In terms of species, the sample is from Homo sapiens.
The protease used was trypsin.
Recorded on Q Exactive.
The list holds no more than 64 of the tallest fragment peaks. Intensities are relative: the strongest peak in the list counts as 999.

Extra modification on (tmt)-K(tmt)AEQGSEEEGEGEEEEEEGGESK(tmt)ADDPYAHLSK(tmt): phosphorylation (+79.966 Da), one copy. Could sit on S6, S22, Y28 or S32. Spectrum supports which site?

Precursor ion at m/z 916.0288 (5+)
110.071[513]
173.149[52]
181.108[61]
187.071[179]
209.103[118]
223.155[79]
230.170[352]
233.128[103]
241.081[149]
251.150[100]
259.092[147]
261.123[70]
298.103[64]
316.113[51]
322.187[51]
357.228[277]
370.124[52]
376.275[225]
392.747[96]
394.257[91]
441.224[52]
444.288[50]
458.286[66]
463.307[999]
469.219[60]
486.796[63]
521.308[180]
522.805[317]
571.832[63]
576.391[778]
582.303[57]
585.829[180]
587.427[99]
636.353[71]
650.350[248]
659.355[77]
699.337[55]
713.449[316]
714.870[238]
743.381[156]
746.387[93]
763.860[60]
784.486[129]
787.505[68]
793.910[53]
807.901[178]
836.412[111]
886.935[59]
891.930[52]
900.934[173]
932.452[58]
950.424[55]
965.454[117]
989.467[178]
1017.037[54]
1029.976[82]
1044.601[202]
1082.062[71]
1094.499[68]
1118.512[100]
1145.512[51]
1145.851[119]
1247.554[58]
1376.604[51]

The fragment evidence, b8++ at 699.337, b9++ at 763.860 and y15++ at 1017.037, agrees with S6 but not with S22. On the basis of y7++ at 522.805, b9++ at 763.860 and y7 at 1044.601, the site that fits is S6, not Y28. The fragment evidence, y2 at 463.307, y7++ at 522.805 and y3 at 576.391, agrees with S6 but not with S32. The modification is assigned to S6: (tmt)-K(tmt)AEQGS(ph)EEEGEGEEEEEEGGESK(tmt)ADDPYAHLSK(tmt).

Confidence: 99%
Fragment ions: 376.275 [y1], 463.307 [y2], 576.391 [y3], 713.449 [y4], 357.228 [y4++], 784.486 [y5], 392.747 [y5++], 1044.601 [y7], 522.805 [y7++], 659.355 [y14+++], 1017.037 [y15++], 587.427 [b1], 787.505 [b3], 394.257 [b3++], 458.286 [b4++], 486.796 [b5++], 699.337 [b8++], 763.860 [b9++], 223.155 [y2-H2O++], 521.308 [b6-H3PO4++], 585.829 [b7-H3PO4++], 650.350 [b8-H3PO4++], 714.870 [b9-H3PO4++], 743.381 [b10-H3PO4++], 807.901 [b11-H3PO4++], 836.412 [b12-H3PO4++], 900.934 [b13-H3PO4++], 965.454 [b14-H3PO4++], 1029.976 [b15-H3PO4++], 1094.499 [b16-H3PO4++], 181.108 [AH-CO internal], 187.071 [EG internal], 209.103 [AH internal], 233.128 [PY-CO internal], 241.081 [EE-H2O internal], 251.150 [HL internal], 259.092 [EE internal], 261.123 [PY internal], 298.103 [EEG-H2O internal], 316.113 [EEG internal], 322.187 [AHL internal], 469.219 [PYAH internal], 582.303 [PYAHL internal], 110.071 [imm. H], 230.170 [tag ion]